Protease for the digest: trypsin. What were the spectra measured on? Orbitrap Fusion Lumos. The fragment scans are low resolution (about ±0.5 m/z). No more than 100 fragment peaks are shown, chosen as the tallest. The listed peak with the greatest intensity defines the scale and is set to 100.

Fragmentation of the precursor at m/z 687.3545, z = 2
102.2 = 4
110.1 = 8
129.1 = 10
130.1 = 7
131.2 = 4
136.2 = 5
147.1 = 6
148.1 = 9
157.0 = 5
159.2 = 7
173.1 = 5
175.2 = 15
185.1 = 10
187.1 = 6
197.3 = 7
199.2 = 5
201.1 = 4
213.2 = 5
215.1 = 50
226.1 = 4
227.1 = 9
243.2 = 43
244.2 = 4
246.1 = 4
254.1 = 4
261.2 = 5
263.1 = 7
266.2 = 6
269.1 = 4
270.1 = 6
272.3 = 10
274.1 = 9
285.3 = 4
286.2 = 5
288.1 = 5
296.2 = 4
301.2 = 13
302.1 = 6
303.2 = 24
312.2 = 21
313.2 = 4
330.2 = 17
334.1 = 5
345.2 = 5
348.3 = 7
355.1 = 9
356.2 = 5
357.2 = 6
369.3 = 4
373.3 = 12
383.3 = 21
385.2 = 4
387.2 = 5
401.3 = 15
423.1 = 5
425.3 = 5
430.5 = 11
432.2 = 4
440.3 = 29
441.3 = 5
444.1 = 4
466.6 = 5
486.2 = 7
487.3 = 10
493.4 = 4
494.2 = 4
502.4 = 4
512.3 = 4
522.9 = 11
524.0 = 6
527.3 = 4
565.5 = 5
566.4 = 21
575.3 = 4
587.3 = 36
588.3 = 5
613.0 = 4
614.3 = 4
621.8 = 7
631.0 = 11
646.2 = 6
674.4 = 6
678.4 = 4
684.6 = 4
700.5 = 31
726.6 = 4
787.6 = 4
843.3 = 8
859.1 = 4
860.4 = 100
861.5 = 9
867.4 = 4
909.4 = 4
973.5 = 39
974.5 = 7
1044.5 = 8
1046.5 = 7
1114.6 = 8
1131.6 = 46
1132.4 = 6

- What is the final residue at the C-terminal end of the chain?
  Arginine, i.e. R.

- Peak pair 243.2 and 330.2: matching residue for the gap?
  Difference 87.0, in line with serine (S) (residue mass 87.0).

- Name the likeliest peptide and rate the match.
  LESAIC[+57.0215]LFHQR [99%]

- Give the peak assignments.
  110.1 H immonium, 175.2 y1, 215.1 a2, 243.2 b2, 286.2 y2-NH3, 303.2 y2, 312.2 b3-H2O, 330.2 b3, 373.3 a4, 383.3 b4-H2O, 401.3 b4, 440.3 y3, 441.3 y3 iso1, 487.3 y7^2, 522.9 y8^2, 566.4 y9^2, 587.3 y4, 588.3 y4 iso1, 631.0 y10^2, 674.4 b6, 700.5 y5, 843.3 y6-NH3, 860.4 y6, 861.5 y6 iso1, 973.5 y7, 974.5 y7 iso1, 1044.5 y8, 1114.6 y9-NH3, 1131.6 y9, 1132.4 y9 iso1

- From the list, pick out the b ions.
  b2, b3, b4 and b6.

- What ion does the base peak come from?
  m/z 860.4 = y6; the last 6 residues (CLFHQR), charge 1+.

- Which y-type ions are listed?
  y1, y2, y3, y4, y5, y6, y7, y8, y9 and y10.

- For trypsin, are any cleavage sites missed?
  Count: 0.